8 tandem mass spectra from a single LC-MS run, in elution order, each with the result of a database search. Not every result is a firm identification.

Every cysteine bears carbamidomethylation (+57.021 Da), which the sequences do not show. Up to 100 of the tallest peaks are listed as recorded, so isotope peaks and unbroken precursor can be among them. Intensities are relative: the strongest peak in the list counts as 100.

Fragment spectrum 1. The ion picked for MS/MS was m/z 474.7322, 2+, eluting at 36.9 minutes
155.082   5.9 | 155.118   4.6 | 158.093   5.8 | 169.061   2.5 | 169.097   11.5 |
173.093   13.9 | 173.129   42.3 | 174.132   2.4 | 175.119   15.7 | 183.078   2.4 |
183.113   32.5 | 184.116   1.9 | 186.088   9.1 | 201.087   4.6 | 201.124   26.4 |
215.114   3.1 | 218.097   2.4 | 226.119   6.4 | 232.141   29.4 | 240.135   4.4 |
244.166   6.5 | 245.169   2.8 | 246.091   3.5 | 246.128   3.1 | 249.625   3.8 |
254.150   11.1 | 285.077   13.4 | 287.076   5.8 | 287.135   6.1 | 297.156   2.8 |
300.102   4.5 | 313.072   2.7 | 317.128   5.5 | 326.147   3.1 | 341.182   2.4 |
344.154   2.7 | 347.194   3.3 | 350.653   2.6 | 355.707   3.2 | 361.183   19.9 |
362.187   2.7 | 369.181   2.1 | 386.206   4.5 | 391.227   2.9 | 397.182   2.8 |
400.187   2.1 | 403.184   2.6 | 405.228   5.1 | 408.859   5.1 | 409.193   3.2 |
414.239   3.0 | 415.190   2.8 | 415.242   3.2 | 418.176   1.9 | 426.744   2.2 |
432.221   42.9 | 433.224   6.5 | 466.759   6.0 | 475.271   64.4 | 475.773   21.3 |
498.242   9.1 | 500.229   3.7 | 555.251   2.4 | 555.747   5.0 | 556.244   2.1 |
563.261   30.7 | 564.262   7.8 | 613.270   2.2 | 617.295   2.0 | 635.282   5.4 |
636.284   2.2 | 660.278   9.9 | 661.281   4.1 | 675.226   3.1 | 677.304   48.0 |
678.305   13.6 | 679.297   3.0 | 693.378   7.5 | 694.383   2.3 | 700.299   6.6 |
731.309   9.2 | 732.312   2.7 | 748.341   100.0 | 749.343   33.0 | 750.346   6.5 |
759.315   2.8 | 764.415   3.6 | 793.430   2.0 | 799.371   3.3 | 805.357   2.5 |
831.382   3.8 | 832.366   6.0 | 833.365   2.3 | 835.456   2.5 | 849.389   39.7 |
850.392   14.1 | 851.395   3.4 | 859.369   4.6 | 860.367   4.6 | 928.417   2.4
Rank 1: VTANMAEGR - 99%
Monoisotopic mass: 947.4495 Da; Residues the ladder does not order: none
Fragment ions:
y7 748.341
y6 677.304
y4 432.221
a2 173.129
y8 849.389
y7 13C 749.343
b2-H2O 183.113
y5 563.261
y2 232.141
b2 201.124
y3 361.183
y1 175.119
y8 13C 850.392
internal TA 173.093
y6 13C 678.305
b3-H2O 254.150
y6-NH3 660.278
y7-NH3 731.309
internal AN 186.088
y5 13C 564.262
b7-NH3 700.299
y4 13C 433.224
a3 244.166
y7 13C2 750.346
internal TAN 287.135
y8-NH3 832.366
internal TA-H2O 155.082
y1-NH3 158.093
internal ANM 317.128
internal AE 201.087
b4 386.206
y6-NH3 13C 661.281
y8-H2O 831.382
internal NM 246.091
y8 13C2 851.395
y2-NH3 215.114
y4-NH3 415.190
y3 13C 362.187
y3-NH3 344.154
y7-NH3 13C 732.312
internal AE-H2O 183.078
a2 13C 174.132
internal NM-CO 218.097
y8-NH3 13C 833.365
b4-NH3 369.181
internal TANM 418.176
b2-H2O 13C 184.116

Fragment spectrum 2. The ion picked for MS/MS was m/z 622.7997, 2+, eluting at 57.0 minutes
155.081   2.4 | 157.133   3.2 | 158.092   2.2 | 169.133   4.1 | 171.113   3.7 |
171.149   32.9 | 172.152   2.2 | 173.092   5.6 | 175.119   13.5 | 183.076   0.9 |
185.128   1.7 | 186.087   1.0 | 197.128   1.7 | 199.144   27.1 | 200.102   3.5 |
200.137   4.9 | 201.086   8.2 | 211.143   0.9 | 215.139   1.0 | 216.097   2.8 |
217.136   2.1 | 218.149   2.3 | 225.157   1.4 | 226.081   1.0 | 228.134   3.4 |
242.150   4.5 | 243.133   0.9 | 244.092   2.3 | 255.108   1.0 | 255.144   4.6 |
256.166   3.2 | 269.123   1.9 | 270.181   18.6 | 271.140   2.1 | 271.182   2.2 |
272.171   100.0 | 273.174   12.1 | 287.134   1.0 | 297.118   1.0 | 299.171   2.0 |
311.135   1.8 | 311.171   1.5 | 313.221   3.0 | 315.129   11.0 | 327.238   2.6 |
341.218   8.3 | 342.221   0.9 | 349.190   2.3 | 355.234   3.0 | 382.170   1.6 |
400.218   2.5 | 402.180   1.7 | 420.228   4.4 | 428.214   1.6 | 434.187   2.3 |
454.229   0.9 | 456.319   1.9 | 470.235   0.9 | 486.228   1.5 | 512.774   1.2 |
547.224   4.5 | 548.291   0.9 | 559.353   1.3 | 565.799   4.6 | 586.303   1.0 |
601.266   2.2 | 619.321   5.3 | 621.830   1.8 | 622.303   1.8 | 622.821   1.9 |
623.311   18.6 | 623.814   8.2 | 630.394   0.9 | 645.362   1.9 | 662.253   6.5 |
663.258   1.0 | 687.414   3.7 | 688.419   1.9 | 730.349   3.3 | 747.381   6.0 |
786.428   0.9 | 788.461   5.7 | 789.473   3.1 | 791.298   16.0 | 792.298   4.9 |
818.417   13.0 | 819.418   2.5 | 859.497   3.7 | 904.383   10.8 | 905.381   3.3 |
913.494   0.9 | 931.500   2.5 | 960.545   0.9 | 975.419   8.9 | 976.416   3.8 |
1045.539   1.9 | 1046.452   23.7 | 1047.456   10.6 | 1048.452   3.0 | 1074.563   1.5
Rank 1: VVAAIEDCDPR - 99%
Monoisotopic mass: 1243.5867 Da; Residues the ladder does not order: C8-D9
Fragment ions:
y2 272.171
a2 171.149
b2 199.144
y9 1046.452
b3 270.181
y6 791.298
y1 175.119
y2 13C 273.174
y7 904.383
y9 13C 1047.456
y8 975.419
b4 341.218
y5 662.253
y6 13C 792.298
y2-NH3 255.144
internal VAA 242.150
y4 547.224
y8 13C 976.416
internal VA 171.113
y7 13C 905.381
internal AI-CO 157.133
internal AAI 256.166
y9 13C2 1048.452
a4 313.221
internal VAAI 355.234
a2 13C 172.152
b3 13C 271.182
y1-NH3 158.092
internal AI 185.128
internal IE-CO 215.139
y5 13C 663.258
b4 13C 342.221
internal IE 243.133
Probable co-eluting peptide: AENLAQAQAMAK (2+, m/z 623.31): b2 201.086, y2 218.149, b3 315.129, y3 349.190, y4 420.228, b4 428.214, y6 619.321, y7 747.381, y8 818.417, y9 931.500, y10 1045.539

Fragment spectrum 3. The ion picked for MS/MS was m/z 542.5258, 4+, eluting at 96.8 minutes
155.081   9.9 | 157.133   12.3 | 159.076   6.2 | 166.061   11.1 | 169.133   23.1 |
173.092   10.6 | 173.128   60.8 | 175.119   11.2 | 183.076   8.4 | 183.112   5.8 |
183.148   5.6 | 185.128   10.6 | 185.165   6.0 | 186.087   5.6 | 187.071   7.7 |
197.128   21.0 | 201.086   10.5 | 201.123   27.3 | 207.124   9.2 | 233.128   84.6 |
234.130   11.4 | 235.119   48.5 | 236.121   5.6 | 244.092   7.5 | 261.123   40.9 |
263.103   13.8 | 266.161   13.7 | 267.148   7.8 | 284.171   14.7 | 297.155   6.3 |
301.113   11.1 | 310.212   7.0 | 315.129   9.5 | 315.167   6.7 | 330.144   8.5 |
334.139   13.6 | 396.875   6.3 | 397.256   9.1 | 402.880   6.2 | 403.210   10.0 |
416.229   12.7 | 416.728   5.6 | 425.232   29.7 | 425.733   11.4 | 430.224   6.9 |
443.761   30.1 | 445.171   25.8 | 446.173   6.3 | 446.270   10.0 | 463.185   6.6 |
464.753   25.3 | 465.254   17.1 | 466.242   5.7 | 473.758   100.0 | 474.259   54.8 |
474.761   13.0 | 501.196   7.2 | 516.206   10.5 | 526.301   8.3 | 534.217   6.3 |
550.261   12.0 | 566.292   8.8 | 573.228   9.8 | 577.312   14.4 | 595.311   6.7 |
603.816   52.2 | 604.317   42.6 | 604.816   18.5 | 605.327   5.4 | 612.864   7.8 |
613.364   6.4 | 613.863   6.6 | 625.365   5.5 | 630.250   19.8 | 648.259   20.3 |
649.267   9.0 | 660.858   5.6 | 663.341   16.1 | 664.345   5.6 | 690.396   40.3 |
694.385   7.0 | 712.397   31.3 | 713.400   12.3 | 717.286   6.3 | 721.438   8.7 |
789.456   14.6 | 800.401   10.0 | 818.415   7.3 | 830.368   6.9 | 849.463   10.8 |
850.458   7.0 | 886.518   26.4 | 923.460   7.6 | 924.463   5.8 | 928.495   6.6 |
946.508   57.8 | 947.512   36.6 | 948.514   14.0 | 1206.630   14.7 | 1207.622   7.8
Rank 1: EAFDAGGISIPYPHSVEIHK - 99%
Monoisotopic mass: 2166.0746 Da; Residues the ladder does not order: E1-A2, F3-D4, I8-I10, P11-Y12, H19-K20
Fragment ions:
y8++ 473.758
y8 946.508
y8++ 13C 474.259
y10++ 603.816
y10++ 13C 604.317
y8 13C 947.512
y6 712.397
y7++ 425.232
b4-H2O 445.171
y8-H2O++ 464.753
b7 648.259
b7-H2O 630.250
y10++ 13C2 604.816
y8-H2O++ 13C 465.254
internal PHSVEI 663.341
y2 284.171
y10 1206.630
y8 13C2 948.514
y2-H2O 266.161
internal AFD 334.139
y8++ 13C2 474.761
y7-H2O++ 416.229
y6 13C 713.400
internal PHSVE 550.261
y7++ 13C 425.733
internal DAGG 301.113
y7 849.463
a2 173.092
b5-H2O 516.206
b2 201.086
b6-H2O 573.228
y3 397.256
b7 13C 649.267
b3-H2O 330.144
b2-H2O 183.076
y4 526.301
y2-NH3 267.148
internal DAG 244.092
y6-H2O 694.385
b9-H2O 830.368
internal GGIS 315.167
b4 463.185
y8-H2O 928.495
b4-H2O 13C 446.173
b5 534.217
y10+++ 402.880
y7-H2O++ 13C 416.728
internal PHSVEI 13C 664.345
internal AGG 186.087
y5 625.365

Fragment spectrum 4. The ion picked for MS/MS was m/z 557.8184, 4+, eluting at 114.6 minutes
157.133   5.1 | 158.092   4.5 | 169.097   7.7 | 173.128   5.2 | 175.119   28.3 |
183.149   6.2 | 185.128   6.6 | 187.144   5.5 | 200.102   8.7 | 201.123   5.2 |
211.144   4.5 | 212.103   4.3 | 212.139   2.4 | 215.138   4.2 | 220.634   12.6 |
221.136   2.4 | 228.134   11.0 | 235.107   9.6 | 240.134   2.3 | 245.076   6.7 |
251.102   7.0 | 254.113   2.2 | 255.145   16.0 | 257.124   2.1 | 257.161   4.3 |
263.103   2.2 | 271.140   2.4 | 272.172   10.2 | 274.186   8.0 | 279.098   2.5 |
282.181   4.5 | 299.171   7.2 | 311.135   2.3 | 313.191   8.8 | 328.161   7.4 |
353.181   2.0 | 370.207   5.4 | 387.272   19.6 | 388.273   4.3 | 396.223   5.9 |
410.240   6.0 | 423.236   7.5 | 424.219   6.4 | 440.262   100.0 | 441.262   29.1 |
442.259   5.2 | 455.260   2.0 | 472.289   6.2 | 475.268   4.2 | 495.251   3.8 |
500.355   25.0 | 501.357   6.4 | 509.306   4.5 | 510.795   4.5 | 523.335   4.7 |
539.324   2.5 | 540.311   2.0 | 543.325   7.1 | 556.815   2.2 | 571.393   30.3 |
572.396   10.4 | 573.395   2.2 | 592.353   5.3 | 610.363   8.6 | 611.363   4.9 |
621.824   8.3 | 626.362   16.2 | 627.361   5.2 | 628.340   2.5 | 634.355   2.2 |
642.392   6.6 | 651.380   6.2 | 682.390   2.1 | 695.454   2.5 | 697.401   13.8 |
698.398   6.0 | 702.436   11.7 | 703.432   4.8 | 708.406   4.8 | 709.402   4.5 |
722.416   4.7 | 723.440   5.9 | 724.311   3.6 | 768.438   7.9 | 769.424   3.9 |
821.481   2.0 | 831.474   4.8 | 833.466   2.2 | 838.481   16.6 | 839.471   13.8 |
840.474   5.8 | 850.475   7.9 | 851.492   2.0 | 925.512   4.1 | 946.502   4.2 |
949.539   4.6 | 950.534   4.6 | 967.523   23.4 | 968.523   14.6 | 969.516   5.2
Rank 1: AALNAPLAQVQALQAAASVPAPR - 99%
Monoisotopic mass: 2227.2437 Da; Residues the ladder does not order: A1-N4, A5-L7, Q11-L13, P20-A21
Fragment ions:
y4 440.262
y4 13C 441.262
y1 175.119
y10 967.523
y6 626.362
y2-NH3 255.145
y10 13C 968.523
y7 697.401
y9 839.471
y4++ 220.634
internal LN 228.134
y2 272.172
internal AQ 200.102
y8 768.438
b9 850.475
internal AP 169.097
b5-H2O 423.236
internal ALN 299.171
internal AL 185.128
b5-NH3 424.219
b7 651.380
internal PL-CO 183.149
internal PLAQ 410.240
y7 13C 698.398
internal LNAP 396.223
y9 13C 840.474
b4 370.207
y6 13C 627.361
internal AL-CO 157.133
b8 722.416
b10 949.539
b10 13C 950.534
internal PL 211.144
y1-NH3 158.092
internal APL 282.181
internal PLAQV 509.306
y10-H2O++ 475.268
y5 539.324
y4++ 13C 221.136
internal QAA 271.140
b9-NH3 833.466
b7-NH3 634.355
b4-NH3 353.181
Probable co-eluting peptide: GVRPISLDEMAILVR (3+, m/z 556.99): y2 274.186, y3 387.272, y4 500.355, b5 523.335, y5 571.393, b6 610.363, y6 702.436, y7 831.474, b8 838.481, y8 946.502

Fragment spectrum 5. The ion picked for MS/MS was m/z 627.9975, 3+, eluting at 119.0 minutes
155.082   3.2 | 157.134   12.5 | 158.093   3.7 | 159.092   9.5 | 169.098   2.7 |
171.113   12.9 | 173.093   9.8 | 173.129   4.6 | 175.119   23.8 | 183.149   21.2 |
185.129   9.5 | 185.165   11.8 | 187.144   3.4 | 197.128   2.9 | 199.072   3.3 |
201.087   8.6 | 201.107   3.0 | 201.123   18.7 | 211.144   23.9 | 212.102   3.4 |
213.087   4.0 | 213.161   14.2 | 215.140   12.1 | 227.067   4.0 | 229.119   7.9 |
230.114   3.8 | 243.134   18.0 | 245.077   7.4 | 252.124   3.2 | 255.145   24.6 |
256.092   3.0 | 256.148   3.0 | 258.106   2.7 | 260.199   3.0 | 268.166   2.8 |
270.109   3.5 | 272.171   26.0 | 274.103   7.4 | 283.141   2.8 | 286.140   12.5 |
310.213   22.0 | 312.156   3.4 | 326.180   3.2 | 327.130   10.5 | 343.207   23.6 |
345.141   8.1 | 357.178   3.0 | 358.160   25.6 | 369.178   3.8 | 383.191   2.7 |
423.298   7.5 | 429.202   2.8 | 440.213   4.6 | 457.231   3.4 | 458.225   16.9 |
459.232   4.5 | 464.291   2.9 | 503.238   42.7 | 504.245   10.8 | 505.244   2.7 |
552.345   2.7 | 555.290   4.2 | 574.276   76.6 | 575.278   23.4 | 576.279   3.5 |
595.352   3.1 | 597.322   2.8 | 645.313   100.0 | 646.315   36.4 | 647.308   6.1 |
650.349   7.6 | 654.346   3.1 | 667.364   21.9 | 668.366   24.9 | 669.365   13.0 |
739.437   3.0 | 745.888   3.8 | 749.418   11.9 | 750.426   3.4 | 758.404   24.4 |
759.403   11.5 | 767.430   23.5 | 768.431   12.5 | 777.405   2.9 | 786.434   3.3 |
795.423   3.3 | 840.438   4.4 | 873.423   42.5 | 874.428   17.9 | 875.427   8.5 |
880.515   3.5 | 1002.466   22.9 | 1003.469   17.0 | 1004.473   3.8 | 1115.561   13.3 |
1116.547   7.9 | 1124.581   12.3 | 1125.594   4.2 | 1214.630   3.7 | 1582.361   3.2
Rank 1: LGDTAPLVLEDIAACAPR - 99%
Monoisotopic mass: 1880.9666 Da; Residues the ladder does not order: L1-G2, T4-A5, P6-L7
Fragment ions:
y6 645.313
y5 574.276
y4 503.238
y8 873.423
y6 13C 646.315
y2 272.171
internal LED 358.160
b7 668.366
y2-NH3 255.145
y7 758.404
internal PL 211.144
y1 175.119
y3 343.207
b8 767.430
y5 13C 575.278
y9 1002.466
internal PLV 310.213
internal PLVLED 667.364
internal PL-CO 183.149
internal DI-CO 201.123
internal LE 243.134
y8 13C 874.428
y9 13C 1003.469
b5 458.225
internal LV 213.161
y10 1115.561
b7 13C 669.365
b2 171.113
b3 286.140
b8 13C 768.431
internal IA-CO 157.134
b11 1124.581
internal LE-CO 215.140
b8-H2O 749.418
internal LV-CO 185.165
y7 13C 759.403
y4 13C 504.245
internal TA 173.093
internal IA 185.129
y8 13C2 875.427
internal GDTA 345.141
internal DI 229.119
b7-H2O 650.349
internal PLVL 423.298
internal GDT 274.103
internal ED 245.077
b5-H2O 440.213
b5 13C 459.232
b11 13C 1125.594
internal ED-H2O 227.067
b4-H2O 369.178
y9 13C2 1004.473
y1-NH3 158.093
y11 1214.630
y5 13C2 576.279
b9 880.515
b8-H2O 13C 750.426
internal VLED 457.231
y4++ 252.124
internal TA-H2O 155.082
y3-NH3 326.180
a8 739.437
internal GDT-H2O 256.092
y2-NH3 13C 256.148
internal AP 169.098
y4 13C2 505.244

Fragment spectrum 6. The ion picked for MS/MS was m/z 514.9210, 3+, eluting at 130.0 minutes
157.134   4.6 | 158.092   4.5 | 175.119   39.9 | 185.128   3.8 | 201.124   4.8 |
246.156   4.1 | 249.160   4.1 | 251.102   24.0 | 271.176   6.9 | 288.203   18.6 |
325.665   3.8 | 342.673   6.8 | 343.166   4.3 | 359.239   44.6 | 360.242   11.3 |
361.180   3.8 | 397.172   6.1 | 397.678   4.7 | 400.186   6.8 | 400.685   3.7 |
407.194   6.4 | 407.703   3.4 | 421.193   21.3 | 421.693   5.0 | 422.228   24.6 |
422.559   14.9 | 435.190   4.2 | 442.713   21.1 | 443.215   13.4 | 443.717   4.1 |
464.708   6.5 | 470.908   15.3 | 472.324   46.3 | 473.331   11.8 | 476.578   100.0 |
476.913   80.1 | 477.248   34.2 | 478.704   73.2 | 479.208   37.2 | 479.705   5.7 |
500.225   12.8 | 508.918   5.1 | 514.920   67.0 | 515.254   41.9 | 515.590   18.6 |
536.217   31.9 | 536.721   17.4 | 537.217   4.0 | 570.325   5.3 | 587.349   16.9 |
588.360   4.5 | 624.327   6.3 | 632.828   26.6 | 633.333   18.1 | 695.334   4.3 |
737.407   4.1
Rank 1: INEAANEAADNAALR - 60%
Fragment ions:
p+++ 514.920
y3 359.239
p+++ 13C 515.254
y1 175.119
y2 288.203
p+++ 13C2 515.590
y3 13C 360.242
y2-NH3 271.176
p-H2O+++ 508.918
y1-NH3 158.092

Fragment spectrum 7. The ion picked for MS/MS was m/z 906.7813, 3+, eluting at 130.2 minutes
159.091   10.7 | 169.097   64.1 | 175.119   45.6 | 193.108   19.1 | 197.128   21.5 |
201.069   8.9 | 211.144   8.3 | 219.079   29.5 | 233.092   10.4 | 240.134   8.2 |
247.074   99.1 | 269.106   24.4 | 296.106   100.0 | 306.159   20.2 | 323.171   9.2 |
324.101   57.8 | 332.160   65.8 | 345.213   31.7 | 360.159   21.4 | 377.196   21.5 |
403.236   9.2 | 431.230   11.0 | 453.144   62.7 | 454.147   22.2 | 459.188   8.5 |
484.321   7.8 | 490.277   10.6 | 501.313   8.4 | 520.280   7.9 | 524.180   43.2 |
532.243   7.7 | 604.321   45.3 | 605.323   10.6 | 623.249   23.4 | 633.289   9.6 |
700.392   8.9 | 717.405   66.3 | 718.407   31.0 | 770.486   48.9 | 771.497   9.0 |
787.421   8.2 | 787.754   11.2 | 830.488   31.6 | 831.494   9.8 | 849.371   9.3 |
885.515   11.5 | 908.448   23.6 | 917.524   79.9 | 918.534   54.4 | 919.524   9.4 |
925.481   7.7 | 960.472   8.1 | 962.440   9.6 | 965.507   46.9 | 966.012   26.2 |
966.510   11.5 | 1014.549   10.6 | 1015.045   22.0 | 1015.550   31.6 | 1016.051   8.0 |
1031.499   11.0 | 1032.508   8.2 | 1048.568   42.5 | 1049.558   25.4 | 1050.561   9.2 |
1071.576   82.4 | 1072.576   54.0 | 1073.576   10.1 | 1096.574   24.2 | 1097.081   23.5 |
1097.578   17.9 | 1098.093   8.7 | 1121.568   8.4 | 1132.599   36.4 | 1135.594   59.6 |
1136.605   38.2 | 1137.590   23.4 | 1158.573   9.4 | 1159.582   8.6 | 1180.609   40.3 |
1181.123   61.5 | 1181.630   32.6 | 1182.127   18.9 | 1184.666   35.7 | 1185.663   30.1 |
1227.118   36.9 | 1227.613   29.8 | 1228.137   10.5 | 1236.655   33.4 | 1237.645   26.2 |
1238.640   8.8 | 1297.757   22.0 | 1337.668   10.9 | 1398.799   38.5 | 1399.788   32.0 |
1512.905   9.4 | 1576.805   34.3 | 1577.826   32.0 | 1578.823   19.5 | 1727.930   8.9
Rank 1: CYEAVLDKYPAATTSMSLLNLAMR - 99%
Monoisotopic mass: 2717.3227 Da; Residues the ladder does not order: C1-Y2, L6-Y9, P10-T13
Fragment ions:
a2 296.106
y8 917.524
y6 717.405
internal YPA 332.160
b3 453.144
y10 1135.594
b2 324.101
y8 13C 918.534
y1 175.119
y5 604.321
b4 524.180
y9 1048.568
y10 13C 1136.605
y15 1576.805
y11 1236.655
y7 830.488
y6 13C 718.407
b5 623.249
b3 13C 454.147
y3 377.196
y2 306.159
y5 13C 605.323
y4 490.277
y7 13C 831.494
b8-NH3 962.440
internal PAA 240.134
y17-H2O++ 925.481
Probable co-eluting peptide: MDLPAYVSDSEITLLGEDGVLRPTK (3+, m/z 907.13): b2 247.074, y3 345.213, b3 360.159, y4 501.313, y7 770.486, y8 885.515, y9 1014.549, y10 1071.576, y11 1184.666, y13 1398.799

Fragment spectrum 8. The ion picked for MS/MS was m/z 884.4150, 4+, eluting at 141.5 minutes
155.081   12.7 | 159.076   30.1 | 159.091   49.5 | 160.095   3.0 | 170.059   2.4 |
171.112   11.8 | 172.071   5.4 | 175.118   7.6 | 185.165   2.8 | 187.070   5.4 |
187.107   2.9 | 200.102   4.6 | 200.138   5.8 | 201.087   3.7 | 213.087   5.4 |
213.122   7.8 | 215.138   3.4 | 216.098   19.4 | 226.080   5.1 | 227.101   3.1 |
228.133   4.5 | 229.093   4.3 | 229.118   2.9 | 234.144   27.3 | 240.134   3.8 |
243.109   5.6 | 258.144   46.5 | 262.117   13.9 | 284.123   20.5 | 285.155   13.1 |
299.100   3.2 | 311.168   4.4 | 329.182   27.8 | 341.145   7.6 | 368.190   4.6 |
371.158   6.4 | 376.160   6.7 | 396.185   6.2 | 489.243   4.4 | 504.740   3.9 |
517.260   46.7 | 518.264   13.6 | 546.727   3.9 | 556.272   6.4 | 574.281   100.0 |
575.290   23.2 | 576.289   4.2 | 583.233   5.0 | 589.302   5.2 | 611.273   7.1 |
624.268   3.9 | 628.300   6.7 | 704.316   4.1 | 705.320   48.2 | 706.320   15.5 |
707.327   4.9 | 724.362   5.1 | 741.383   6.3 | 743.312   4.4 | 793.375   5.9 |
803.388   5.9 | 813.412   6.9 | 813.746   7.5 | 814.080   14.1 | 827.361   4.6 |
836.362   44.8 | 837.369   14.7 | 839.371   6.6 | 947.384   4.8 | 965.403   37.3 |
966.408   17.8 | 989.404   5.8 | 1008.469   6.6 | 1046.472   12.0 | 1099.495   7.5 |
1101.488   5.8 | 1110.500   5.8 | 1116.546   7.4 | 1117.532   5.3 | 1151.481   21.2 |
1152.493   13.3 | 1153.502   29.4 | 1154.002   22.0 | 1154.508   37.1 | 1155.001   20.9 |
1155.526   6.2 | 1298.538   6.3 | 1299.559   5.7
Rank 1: SAVAQNGIFNNISQLWNHNQFWEMMGPGESK - 99%
Monoisotopic mass: 3533.6245 Da; Residues the ladder does not order: S1-A2, Q5-G7, F9-N11, S13-Q20, P27-E29, S30-K31
Fragment ions:
y6 574.281
immonium W 159.091
y7 705.320
y5 517.260
b3 258.144
y8 836.362
y9 965.403
y19++ 13C2 1154.508
b2 159.076
y19++ 1153.502
b4 329.182
y2 234.144
y19++ 13C 1154.002
y10 1151.481
y19++ 13C3 1155.001
internal PGE 284.123
internal SQ 216.098
y9 13C 966.408
y7 13C 706.320
y8 13C 837.369
internal FN 262.117
y5 13C 518.264
y10 13C 1152.493
internal NGI 285.155
internal GP 155.081
internal AV 171.112
internal GPGE 341.145
b11 1116.546
b7-NH3 611.273
b7 628.300
internal FNN 376.160
y6-H2O 556.272
internal PGES 371.158
y11 1298.538
b8 741.383
y18-NH3++ 1101.488
internal NI-CO 200.138
internal QN 243.109
internal GE 187.070
internal NG 172.071
b8-NH3 724.362
y7 13C2 707.327
y9-H2O 947.384
internal AQ 200.102
internal NI 228.133
b4-H2O 311.168
internal IFNN 489.243
internal NN 229.093
b3-H2O 240.134
immonium W 13C 160.095

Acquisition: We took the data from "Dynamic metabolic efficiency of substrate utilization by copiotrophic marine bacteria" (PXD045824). Organisms in this study: Alteromonas macleodii and Ruegeria pomeroyi DSS-3. Experimental condition: strain: DSS-3; material: cells; medium: acetate. Digestion of the proteins employed trypsin. Instrument used: Orbitrap Fusion.